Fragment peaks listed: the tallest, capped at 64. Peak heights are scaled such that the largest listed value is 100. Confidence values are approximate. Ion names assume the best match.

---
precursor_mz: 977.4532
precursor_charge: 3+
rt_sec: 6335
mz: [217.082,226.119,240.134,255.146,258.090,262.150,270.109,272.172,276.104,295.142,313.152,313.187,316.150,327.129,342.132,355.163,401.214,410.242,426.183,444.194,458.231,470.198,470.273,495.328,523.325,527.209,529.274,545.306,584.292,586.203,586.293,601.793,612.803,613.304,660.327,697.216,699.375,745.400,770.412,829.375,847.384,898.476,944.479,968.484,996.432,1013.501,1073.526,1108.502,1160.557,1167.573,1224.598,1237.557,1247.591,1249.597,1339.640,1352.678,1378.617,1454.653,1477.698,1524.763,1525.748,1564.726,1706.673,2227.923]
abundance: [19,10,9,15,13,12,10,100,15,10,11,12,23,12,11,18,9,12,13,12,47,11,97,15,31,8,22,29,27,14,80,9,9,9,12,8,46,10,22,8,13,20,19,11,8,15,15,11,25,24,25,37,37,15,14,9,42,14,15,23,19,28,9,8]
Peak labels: y2 +PR at 272.172, y3 +E at 401.214, y4 +G at 458.231, y5 +A at 529.274, y6 +G at 586.293, y7 +L at 699.375, y8 +A at 770.412, y9 +Q at 898.476, y10 +D at 1013.501, y12 +PG at 1167.573, y12^2 at 584.292, y13 +G at 1224.598, y13^2 at 612.803, y14 +D at 1339.640, y15 +D at 1454.653, y18^2 +PAA at 847.384, b6 at 523.325, b11 at 1108.502, b12 +E at 1237.557, y2-NH3 at 255.146, a6 at 495.328, int GPA at 226.119, int PAA at 240.134, int DGP at 270.109, int QAL at 313.187, int DGPG at 327.129, int PED at 342.132, int PAAD at 355.163, int PAADDG at 527.209, int PEDED at 586.203, y13^2+i at 613.304
Proposed peptides:
- ALLGPAPEDEDEPAADDGPGDQALGAGEPR - 0.99
Precursor error: +5.6 ppm | Species: Mus musculus

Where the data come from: This one is from Mus musculus. The protease used was trypsin. Spectra were recorded on Q Exactive Plus using HCD fragmentation.